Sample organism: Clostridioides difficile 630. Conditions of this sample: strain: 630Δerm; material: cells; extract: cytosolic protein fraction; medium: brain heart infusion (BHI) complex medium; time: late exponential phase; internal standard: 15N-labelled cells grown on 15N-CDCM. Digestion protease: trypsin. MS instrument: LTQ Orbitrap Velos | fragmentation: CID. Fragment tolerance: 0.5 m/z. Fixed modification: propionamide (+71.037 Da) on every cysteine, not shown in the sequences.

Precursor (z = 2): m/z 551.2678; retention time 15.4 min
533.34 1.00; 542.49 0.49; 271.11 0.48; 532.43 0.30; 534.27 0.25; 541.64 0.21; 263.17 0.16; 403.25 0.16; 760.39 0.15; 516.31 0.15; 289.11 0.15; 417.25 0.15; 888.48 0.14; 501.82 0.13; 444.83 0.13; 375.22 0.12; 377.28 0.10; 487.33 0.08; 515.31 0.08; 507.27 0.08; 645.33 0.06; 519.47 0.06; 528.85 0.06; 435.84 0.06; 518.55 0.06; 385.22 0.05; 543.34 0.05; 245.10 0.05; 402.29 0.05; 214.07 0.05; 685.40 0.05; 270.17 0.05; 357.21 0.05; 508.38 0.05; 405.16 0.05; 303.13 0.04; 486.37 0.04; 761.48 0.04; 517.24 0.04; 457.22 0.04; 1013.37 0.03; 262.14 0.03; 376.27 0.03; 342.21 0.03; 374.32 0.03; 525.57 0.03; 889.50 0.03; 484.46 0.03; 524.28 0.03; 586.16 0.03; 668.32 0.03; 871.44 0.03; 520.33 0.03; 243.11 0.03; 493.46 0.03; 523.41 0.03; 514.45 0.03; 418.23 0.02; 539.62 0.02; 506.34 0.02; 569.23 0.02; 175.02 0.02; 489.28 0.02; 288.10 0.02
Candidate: VNQDEVNQR (almost certain, 99%)
Mods: none | Formula: C43H72N16O18 | Protein: Flagellar hook-associated protein 1 (flgK, Q18CW5) | Taxon: Clostridioides difficile | Neutral mass: 1100.521 Da | Residues the ladder does not order: none
Peak annotations: precursor-H2O++ at 542.49, y6 at 760.39, y4 at 516.31, y3 at 417.25, y7 at 888.48, y8++ at 501.82, y7++ at 444.83, y5 at 645.33, b2 at 214.07, b6 at 685.40, y2 at 303.13, y6 M+1 at 761.48, y4 M+1 at 517.24, b4 at 457.22, b3 at 342.21, y7 M+1 at 889.50, b6-NH3 at 668.32, y7-NH3 at 871.44, y3 M+1 at 418.23, b5-NH3 at 569.23, y1 at 175.02